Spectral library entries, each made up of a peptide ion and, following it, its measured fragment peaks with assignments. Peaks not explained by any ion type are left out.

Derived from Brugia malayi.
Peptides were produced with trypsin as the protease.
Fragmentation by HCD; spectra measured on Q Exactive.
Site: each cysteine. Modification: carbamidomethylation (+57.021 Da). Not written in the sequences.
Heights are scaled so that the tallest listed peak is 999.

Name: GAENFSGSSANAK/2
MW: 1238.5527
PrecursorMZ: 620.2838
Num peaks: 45
101.071 459 a(2)+
102.055 455 Imm-E
120.081 662 Imm-F
127.050 94 internal SG-H2O
129.066 544 b(2)+
129.102 791 y(1)-H2O+
130.086 319 y(1)-NH3+
131.081 63 internal SA-CO
145.060 95 internal SG
147.112 469 y(1)+
158.092 54 internal AN-CO
159.076 93 internal SA
173.092 54 internal AE-CO
186.087 130 internal AN
200.139 50 y(2)-H2O+
201.087 106 internal AE
201.123 73 y(2)-NH3+
218.150 205 y(2)+
226.081 331 internal EN-H2O
234.123 114 internal NF-CO
240.098 80 b(3)-H2O+
244.092 196 internal EN
258.107 157 b(3)+
262.118 90 internal NF
273.119 83 internal SAN
315.165 223 y(3)-NH3+
332.191 266 y(3)+
344.156 61 a(4)+
354.141 60 b(4)-H2O+
355.123 109 b(4)-NH3+
372.150 124 b(4)+
386.203 62 y(4)-NH3+
403.229 125 y(4)+
490.261 139 y(5)+
491.223 70 a(5)+
519.219 135 b(5)+
577.292 164 y(6)+
611.274 79 precursor-H2O++
611.771 84 precursor-NH3++
634.314 520 y(7)+
703.333 56 y(8)-H2O+
721.345 999 y(8)+
868.415 302 y(9)+
965.429 57 y(10)-NH3+
982.459 176 y(10)+
Confidence: 99%